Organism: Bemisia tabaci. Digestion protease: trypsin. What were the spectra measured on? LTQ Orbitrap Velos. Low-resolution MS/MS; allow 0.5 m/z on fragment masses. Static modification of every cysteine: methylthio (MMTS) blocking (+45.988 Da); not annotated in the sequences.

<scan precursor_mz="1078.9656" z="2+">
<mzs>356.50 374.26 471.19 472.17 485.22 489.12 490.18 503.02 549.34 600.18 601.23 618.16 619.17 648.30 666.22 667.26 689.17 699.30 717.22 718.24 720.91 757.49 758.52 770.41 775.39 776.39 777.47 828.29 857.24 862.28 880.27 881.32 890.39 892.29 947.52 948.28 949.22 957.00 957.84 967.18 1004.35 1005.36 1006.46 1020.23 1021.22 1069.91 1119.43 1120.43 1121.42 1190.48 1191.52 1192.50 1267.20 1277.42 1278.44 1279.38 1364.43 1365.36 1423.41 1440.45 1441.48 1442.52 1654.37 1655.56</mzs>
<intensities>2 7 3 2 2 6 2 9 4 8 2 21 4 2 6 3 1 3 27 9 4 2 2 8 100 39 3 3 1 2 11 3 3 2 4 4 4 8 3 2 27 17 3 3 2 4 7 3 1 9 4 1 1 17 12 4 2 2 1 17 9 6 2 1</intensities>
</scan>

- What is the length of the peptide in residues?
  Residue count: 19.

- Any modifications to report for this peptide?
  Yes, modified as follows: acetylation on the N-terminus.

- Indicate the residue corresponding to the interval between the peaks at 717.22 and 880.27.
  It works out to 163.05, which fits tyrosine (Y) (residue mass 163.06).

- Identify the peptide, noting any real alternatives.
  1. (+42.01)-SDEEDVYSADGGDPEFVKR - 0.99

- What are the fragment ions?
  374.26 b3
485.22 b4-H2O
503.02 b4
549.34 y4
600.18 b5-H2O
601.23 b5-H2O M+1
618.16 b5
619.17 b5 M+1
699.30 b6-H2O
717.22 b6
718.24 b6 M+1
720.91 y13++
757.49 y6-H2O
770.41 y14++
775.39 y6
776.39 y6 M+1
880.27 b7
881.32 b7 M+1
890.39 y7
892.29 y16++
947.52 y8
949.22 b8-H2O
957.00 y17++
1004.35 y9
1005.36 y9 M+1
1020.23 b9-H2O
1021.22 b9-H2O M+1
1069.91 parent-H2O++
1119.43 y10
1120.43 y10 M+1
1190.48 y11
1191.52 y11 M+1
1277.42 y12
1278.44 y12 M+1
1364.43 b13-H2O
1365.36 b13-H2O M+1
1440.45 y13
1441.48 y13 M+1